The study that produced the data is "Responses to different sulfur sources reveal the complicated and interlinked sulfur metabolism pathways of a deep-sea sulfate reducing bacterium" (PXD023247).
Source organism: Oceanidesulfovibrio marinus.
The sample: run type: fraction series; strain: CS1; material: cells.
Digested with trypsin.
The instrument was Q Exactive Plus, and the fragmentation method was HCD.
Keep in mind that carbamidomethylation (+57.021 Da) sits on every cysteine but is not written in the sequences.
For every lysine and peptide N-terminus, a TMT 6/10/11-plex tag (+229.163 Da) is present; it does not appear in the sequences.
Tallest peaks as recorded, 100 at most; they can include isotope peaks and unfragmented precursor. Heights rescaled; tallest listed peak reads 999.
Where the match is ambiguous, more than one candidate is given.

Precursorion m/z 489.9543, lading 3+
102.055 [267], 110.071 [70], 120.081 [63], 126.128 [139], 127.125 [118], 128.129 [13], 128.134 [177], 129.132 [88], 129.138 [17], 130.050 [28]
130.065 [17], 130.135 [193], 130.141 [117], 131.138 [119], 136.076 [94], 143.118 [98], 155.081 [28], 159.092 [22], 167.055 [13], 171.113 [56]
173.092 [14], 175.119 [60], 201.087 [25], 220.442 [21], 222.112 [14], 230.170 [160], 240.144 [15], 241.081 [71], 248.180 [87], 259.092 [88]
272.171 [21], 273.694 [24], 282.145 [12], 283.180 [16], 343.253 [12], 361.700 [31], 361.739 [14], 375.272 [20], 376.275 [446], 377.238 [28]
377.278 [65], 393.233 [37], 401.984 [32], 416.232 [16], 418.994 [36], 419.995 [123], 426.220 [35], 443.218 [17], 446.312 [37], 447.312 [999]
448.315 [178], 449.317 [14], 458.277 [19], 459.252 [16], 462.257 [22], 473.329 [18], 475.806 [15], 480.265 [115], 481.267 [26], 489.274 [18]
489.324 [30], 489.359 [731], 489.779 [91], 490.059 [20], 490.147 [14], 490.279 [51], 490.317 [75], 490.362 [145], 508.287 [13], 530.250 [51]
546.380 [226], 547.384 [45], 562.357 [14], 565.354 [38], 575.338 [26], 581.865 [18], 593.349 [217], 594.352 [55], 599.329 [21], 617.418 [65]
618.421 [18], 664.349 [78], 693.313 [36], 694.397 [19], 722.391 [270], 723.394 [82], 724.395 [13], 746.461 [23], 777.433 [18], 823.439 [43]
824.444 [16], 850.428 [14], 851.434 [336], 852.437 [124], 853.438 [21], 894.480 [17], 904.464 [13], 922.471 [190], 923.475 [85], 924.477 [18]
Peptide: YSIEEAVAK
ID confidence: 99%
Close rivals: none close
PTMs: only the fixed ones; Elemental formula: C61[13C]8H112N12[15N]2O20; Theoretical neutral mass: 1466.8386 Da; Mass error: +1.7 ppm; Bond coverage: 8 of 8; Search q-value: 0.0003; From protein: glutamate synthase (NADPH) (DQK91_01380, A0A6P1ZLD3); Neutral mass: 1466.841 Da; Residues whose order the peaks leave open: none
Identified fragments: 447.31 -> y2; 376.28 -> y1; 851.43 -> b5; 722.39 -> b4; 102.06 -> Imm-E; 546.38 -> y3; 593.35 -> b3; 130.14 -> reporter ion; 922.47 -> b6; 448.32 -> y2 isotope; 128.13 -> reporter ion; 230.17 -> tag ion; 126.13 -> reporter ion; 852.44 -> b5 isotope; 131.14 -> reporter ion; 127.13 -> reporter ion; 130.14 -> reporter ion; 480.27 -> b2; 143.12 -> int(AV-CO); 136.08 -> Imm-Y; 129.13 -> reporter ion; 259.09 -> int(EE); 923.48 -> b6 isotope; 723.39 -> b4 isotope; 241.08 -> int(EE-H2O); 617.42 -> y4; 377.28 -> y1 isotope; 171.11 -> int(AV); 594.35 -> b3 isotope; 547.38 -> y3 isotope; 823.44 -> a5; 565.35 -> a3; 393.23 -> b1; 575.34 -> b3-H2O; 481.27 -> b2 isotope; 201.09 -> int(EA); 273.69 -> y3^2; 746.46 -> y5; 462.26 -> b2-H2O; 853.44 -> b5 2nd isotope; 694.40 -> a4; 618.42 -> y4 isotope; 924.48 -> b6 2nd isotope; 894.48 -> a6; 129.14 -> reporter ion; 824.44 -> a5 isotope; 449.32 -> y2 2nd isotope; 173.09 -> int(EA-CO); 724.40 -> b4 2nd isotope; 904.46 -> b6-H2O; 128.13 -> reporter ion
Probable co-eluting peptide: AFTDLYSHMR, 3+, precursor 490.59. Ions: 175.12 -> y1; 443.22 -> y3; 530.25 -> y4; 664.35 -> b4; 693.31 -> y5; 777.43 -> b5